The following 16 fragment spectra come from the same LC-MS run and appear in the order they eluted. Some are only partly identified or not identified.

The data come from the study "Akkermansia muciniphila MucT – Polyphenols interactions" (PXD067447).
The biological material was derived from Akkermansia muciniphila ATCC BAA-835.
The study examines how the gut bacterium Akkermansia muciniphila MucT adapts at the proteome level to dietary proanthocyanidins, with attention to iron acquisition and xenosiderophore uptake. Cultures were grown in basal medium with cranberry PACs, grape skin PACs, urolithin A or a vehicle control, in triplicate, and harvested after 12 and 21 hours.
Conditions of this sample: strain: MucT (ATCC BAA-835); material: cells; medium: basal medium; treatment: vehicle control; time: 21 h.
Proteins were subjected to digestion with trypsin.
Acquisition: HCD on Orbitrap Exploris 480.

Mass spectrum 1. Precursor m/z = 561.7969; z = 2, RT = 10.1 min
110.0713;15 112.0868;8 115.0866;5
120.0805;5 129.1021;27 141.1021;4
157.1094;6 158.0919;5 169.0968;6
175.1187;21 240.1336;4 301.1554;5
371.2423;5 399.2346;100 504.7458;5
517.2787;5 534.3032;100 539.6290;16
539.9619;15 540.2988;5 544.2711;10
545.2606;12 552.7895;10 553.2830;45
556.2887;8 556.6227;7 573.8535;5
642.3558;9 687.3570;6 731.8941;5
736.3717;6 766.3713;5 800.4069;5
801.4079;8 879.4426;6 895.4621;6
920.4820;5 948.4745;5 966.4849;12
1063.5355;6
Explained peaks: y1 175.1187, b7 800.4069, y1-H2O 157.1094, y1-NH3 158.0919, b5-H2O 540.2988, p-NH3²⁺ 552.7895, immonium R-NH3 112.0868, immonium F 120.0805, b7+i 801.4079
First choice: RSLSNQNFR via the M+1 peak (favoured); else RSKMMSNIR (outside chance)

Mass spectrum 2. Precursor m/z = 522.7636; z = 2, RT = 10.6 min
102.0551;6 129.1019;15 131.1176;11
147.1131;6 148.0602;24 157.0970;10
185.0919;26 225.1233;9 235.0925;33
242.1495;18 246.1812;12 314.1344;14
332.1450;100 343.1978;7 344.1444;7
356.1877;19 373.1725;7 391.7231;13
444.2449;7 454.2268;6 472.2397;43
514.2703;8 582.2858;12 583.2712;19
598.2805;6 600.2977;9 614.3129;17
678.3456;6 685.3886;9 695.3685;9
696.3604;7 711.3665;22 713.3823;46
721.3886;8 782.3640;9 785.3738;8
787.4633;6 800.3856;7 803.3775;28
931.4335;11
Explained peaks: y1 148.0602, y3 332.1450, b6 614.3129, b7 713.3823, y3-H2O 314.1344, b7-H2O 695.3685, b7-NH3 696.3604, a7 685.3886, immonium E 102.0551
First choice: TNIGDLVSPE (outside chance); else TNIGDLVPSE (outside chance)

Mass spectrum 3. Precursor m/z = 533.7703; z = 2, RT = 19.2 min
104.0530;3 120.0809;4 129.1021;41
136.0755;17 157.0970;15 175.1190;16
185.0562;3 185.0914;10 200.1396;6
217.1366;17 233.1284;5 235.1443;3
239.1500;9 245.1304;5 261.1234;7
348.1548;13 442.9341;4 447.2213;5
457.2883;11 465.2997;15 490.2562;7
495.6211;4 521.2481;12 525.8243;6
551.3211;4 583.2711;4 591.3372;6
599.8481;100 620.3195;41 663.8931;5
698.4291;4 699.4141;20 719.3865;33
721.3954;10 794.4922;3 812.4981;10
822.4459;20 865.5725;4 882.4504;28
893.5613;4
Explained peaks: y1 175.1190, y4 521.2481, y5 620.3195, y6 719.3865, y7 882.4504, y8²⁺ 490.2562, b2 185.0914, b3 348.1548, b4 447.2213, a2 157.0970, immonium M 104.0530, immonium Y 136.0755
First choice: SPYVVTNMR (secure)
Calculated monoisotopic mass: 1065.5277 Da | Backbone bonds with an ion: 6 of 8 | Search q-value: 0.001 | Organism: Akkermansia muciniphila

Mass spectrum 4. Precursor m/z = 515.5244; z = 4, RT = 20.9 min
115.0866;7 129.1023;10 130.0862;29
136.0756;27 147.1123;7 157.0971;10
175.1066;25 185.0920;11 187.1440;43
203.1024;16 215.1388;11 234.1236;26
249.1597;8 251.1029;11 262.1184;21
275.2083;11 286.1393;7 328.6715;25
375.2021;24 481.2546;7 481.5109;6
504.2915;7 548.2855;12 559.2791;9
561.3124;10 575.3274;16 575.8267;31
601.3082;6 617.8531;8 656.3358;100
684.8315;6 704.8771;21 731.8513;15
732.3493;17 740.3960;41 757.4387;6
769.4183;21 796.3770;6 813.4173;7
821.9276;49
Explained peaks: y1 147.1123, y2 275.2083, y6 757.4387, y8²⁺ 504.2915, y9²⁺ 561.3124, y10²⁺ 617.8531, y11²⁺ 704.8771, y12²⁺ 740.3960, y13²⁺ 821.9276, y13³⁺ 548.2855, b2 203.1024, y1-H2O 129.1023, y1-NH3 130.0862, y13-NH3²⁺ 813.4173, b2-H2O 185.0920, b3-H2O 286.1393, a2 175.1066, TL-CO internal 187.1440, TL internal 215.1388, immonium Y 136.0756
First choice: TTTLYAC[+71.0371]LNHINRPDKK (favoured)

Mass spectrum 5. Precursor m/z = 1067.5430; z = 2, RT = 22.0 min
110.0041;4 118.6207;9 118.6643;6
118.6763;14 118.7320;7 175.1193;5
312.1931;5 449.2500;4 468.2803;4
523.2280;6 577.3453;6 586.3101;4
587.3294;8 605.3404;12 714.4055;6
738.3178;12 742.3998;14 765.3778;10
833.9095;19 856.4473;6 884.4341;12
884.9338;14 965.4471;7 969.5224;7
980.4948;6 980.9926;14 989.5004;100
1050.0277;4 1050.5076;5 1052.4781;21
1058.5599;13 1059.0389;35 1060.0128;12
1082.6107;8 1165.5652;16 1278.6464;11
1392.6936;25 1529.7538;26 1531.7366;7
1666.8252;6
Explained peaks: y1 175.1193, y4 523.2280, y6 738.3178, y8 965.4471, y9 1052.4781, y10 1165.5652, y11 1278.6464, y12 1392.6936, y13 1529.7538, y13²⁺ 765.3778, y14 1666.8252, y14²⁺ 833.9095, y15²⁺ 884.4341, y17²⁺ 989.5004, b5 468.2803, b6 605.3404, b7 742.3998, b8 856.4473, b9 969.5224, b10 1082.6107, b18²⁺ 980.4948, y17-NH3²⁺ 980.9926, b6-H2O 587.3294, b16-NH3²⁺ 884.9338, a6 577.3453, a7 714.4055, p-NH3²⁺ 1059.0389, PLT internal 312.1931, PLTH internal 449.2500, PLTHH internal 586.3101
First choice: GVPLTHHNLLSNISQC[+71.0371]SSR (favoured)

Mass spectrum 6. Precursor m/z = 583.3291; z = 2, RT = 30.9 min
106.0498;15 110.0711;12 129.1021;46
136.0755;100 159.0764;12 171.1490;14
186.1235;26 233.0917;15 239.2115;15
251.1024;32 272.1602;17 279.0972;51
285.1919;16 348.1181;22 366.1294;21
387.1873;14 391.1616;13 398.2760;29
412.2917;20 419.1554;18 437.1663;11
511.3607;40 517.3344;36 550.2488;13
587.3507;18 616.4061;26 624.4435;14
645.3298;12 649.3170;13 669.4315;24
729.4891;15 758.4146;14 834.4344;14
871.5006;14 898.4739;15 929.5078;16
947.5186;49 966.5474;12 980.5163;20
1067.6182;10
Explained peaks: y1 106.0498, y5 517.3344, y6 616.4061, y7 729.4891, b2 279.0972, b3 366.1294, b4 437.1663, b5 550.2488, b6 649.3170, b8 834.4344, b9 947.5186, b3-H2O 348.1181, b4-H2O 419.1554, b9-H2O 929.5078, a2 251.1024, SA internal 159.0764, GK internal 186.1235, SAL internal 272.1602, VGK internal 285.1919, DSAL internal 387.1873, LVGK internal 398.2760, GKLI internal 412.2917, immonium Y 136.0755
First choice: YDSALVGKLIS (secure)
Calculated monoisotopic mass: 1164.6390 Da | Backbone bonds with an ion: 8 of 10 | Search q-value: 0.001 | Organism: Akkermansia muciniphila

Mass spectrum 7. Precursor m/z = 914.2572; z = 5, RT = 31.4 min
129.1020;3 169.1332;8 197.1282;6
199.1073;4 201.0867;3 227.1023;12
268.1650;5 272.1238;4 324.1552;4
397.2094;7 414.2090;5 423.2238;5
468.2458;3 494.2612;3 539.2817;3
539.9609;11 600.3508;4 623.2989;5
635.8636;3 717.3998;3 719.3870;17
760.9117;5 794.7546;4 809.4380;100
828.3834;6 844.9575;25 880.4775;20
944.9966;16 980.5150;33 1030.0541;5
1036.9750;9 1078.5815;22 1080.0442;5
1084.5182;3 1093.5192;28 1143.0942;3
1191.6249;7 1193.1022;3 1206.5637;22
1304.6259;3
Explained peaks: -
First choice: unidentified

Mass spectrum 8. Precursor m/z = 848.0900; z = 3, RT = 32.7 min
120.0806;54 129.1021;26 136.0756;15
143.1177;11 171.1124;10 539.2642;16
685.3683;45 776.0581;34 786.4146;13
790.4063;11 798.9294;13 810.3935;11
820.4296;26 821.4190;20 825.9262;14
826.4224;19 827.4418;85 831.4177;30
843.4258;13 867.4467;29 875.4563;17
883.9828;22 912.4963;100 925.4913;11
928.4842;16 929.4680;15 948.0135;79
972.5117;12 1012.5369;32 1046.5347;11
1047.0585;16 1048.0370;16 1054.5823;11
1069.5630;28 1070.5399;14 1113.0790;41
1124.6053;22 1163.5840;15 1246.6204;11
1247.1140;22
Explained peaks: y6 685.3683, y9 928.4842, y11 1124.6053, y1-H2O 129.1021, immonium F 120.0806, immonium Y 136.0756
First choice: LCPTDYHRFHFPVSGVPGPWTK via the M+1 peak (uncertain)

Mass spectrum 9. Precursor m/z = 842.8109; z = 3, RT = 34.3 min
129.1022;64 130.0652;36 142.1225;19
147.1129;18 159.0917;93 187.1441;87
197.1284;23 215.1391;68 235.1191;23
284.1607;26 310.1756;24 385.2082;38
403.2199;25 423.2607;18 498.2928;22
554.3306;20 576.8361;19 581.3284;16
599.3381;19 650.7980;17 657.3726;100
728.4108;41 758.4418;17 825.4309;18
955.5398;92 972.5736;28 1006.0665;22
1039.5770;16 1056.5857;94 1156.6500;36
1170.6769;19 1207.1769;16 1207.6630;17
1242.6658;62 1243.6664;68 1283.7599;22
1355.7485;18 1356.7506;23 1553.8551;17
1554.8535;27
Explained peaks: y1 147.1129, y2 310.1756, y3 423.2607, y5 657.3726, y6 728.4108, y8 955.5398, y9 1056.5857, y10 1242.6658, y11 1355.7485, y13 1553.8551, b2 215.1391, b4 403.2199, b9 972.5736, b11 1170.6769, b12 1283.7599, y1-H2O 129.1022, y7-NH3 825.4309, b2-H2O 197.1284, b3-H2O 284.1607, b4-H2O 385.2082, b5-H2O 498.2928, b6-H2O 599.3381, b11-H2O²⁺ 576.8361, a2 187.1441, PH internal 235.1191, immonium W 159.0917, y10+i 1243.6664, y11+i 1356.7506, y13+i 1554.8535
First choice: ITSTLTLKNPTLWTLNAPHLYK via the M+1 peak (probable)
Calculated monoisotopic mass: 2524.4053 Da | Backbone bonds with an ion: 12 of 21 | Organism: Akkermansia muciniphila

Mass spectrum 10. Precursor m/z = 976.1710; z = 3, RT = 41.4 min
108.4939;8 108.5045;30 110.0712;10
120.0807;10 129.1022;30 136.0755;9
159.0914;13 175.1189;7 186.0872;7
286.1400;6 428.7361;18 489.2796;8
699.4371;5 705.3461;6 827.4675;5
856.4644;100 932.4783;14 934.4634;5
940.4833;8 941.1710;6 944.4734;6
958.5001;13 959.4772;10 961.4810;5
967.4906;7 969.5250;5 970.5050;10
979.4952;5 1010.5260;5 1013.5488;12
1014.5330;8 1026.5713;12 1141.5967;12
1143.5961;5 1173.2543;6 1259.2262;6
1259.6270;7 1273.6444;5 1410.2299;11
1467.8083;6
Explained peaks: y1 175.1189, y5 489.2796, y9 856.4644, y9²⁺ 428.7361, y11 1026.5713, y12 1141.5967, b7 699.4371, b19²⁺ 979.4952, p-NH3³⁺ 970.5050, N[+0.9840]GL internal 286.1400, immonium W 159.0914
First choice: KLVSTAVQN[+0.9840]GLGGLEWMDGIPGNVGGSLR (uncertain); else KLVSTAVQNGLGGLEWMDGIPGNVGGSLR via the M+1 peak (outside chance); else KLVSTAVQ[+0.9840]NGLGGLEWMDGIPGNVGGSLR (outside chance)
Organism: Akkermansia muciniphila

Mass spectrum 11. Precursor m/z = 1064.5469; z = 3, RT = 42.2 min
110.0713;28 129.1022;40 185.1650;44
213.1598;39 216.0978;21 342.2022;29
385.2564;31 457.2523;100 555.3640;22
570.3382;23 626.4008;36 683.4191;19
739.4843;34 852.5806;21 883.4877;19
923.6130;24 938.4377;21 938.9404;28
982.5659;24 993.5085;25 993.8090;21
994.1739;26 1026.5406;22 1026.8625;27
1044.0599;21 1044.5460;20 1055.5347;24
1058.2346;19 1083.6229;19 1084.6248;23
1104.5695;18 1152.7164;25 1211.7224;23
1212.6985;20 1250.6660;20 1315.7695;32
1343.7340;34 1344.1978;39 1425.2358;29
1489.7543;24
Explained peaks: y3 385.2564, y5 555.3640, y6 626.4008, y7 739.4843, y8 852.5806, y9 923.6130, y11 1152.7164, y12 1315.7695, y16²⁺ 883.4877, y19²⁺ 1044.0599, y23²⁺ 1250.6660, y26²⁺ 1425.2358, y27²⁺ 1489.7543, y27³⁺ 993.5085, b2 213.1598, b3 342.2022, b10 1104.5695, b17²⁺ 938.4377, a2 185.1650, p-H2O³⁺ 1058.2346, immonium H 110.0713, b17²⁺+i 938.9404
First choice: IVEYGEADKVFSSPSHEYTQALLAAVPRL via the M+1 peak (probable)
Calculated monoisotopic mass: 3189.6346 Da | Backbone bonds with an ion: 13 of 28 | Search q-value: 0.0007 | Organism: Akkermansia muciniphila

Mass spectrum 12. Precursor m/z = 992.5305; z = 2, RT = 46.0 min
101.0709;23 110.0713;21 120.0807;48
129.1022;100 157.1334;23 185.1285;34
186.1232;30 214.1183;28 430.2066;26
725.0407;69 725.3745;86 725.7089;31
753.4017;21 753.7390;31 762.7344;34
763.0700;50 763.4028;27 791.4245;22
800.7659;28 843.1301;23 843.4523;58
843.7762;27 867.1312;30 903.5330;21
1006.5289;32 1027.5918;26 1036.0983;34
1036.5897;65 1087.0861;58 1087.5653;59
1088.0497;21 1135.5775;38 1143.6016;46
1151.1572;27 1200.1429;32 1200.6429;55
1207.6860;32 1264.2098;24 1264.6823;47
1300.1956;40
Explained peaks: b10 1087.5653, immonium F 120.0807
First choice: VAAADFVIWNEGPPDLLR via the M+1 peak (outside chance); else QLERDNAELEKLIQER (outside chance)

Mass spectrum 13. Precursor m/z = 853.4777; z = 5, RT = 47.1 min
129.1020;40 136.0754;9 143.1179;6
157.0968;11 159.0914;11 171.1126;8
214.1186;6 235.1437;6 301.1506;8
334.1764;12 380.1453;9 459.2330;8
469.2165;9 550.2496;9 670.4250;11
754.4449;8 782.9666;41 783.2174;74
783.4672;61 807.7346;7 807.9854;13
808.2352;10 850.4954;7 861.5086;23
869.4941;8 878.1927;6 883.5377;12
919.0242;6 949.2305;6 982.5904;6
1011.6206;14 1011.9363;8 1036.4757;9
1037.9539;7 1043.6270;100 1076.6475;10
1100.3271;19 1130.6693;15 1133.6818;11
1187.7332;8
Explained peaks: y6 670.4250, y8 883.5377, y9 1011.6206, y16²⁺ 861.5086, y24³⁺ 878.1927, y26³⁺ 949.2305, y29³⁺ 1043.6270, y30³⁺ 1076.6475, y31³⁺ 1100.3271, b2 157.0968, b3 214.1186, b4 301.1506, b10 1036.4757, y14-H2O²⁺ 754.4449, b5-H2O 469.2165, a2 129.1020, VA-CO internal 143.1179, VA internal 171.1126, YVA internal 334.1764, SEY internal 380.1453, immonium Y 136.0754, immonium W 159.0914
First choice: GVGSWSEYVAVPSVNVM[+15.9949]KLPVKVVPVQAAMLKVNPLTALR (outside chance); else GVGSWSEYVAVPSVNVMKLPVKVVPVQAAM[+15.9949]LKVNPLTALR (outside chance)

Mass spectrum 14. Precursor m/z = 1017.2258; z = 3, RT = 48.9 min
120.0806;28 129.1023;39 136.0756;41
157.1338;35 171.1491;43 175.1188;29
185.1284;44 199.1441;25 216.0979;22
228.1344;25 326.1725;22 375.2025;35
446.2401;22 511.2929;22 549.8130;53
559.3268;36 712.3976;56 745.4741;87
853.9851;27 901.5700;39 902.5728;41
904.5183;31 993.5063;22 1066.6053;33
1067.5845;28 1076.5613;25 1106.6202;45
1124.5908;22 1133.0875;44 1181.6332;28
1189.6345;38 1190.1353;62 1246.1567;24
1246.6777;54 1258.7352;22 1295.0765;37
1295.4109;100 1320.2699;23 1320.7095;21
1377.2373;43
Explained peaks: y1 175.1188, y6 745.4741, y8 901.5700, y20²⁺ 1133.0875, y21²⁺ 1189.6345, y22²⁺ 1246.1567, b2 185.1284, b5 559.3268, a2 157.1338, INF internal 375.2025, immonium F 120.0806, immonium Y 136.0756, y8+i 902.5728, y21²⁺+i 1190.1353
First choice: ALINFLLNTQTVEN[+0.9840]GYQEVGVPFVVKR (outside chance); else ALINFLLNTQTVENGYQ[+0.9840]EVGVPFVVKR (outside chance); else ALINFLLN[+0.9840]TQTVENGYQEVGVPFVVKR (outside chance); else ALINFLLNTQ[+0.9840]TVENGYQEVGVPFVVKR (outside chance)
Organism: Akkermansia muciniphila

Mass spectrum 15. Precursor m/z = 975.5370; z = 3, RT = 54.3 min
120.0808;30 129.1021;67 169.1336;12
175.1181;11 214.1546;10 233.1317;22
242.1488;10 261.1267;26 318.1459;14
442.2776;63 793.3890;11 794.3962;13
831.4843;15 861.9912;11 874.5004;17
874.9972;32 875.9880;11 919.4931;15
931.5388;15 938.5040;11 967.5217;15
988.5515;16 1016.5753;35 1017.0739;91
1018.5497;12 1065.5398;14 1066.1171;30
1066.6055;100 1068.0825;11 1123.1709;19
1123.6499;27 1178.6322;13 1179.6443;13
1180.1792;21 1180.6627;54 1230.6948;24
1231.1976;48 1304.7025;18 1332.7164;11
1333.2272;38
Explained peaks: -
First choice: no peptide assigned

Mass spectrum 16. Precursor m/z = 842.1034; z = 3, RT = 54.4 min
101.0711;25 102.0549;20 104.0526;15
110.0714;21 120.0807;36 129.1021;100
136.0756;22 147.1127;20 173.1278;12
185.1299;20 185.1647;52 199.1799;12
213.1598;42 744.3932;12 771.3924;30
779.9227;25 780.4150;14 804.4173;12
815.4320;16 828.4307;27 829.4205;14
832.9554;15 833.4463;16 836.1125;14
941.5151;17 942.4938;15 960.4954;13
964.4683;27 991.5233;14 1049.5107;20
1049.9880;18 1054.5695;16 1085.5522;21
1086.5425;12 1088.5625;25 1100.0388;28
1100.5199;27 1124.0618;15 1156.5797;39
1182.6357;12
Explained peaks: -
First choice: unknown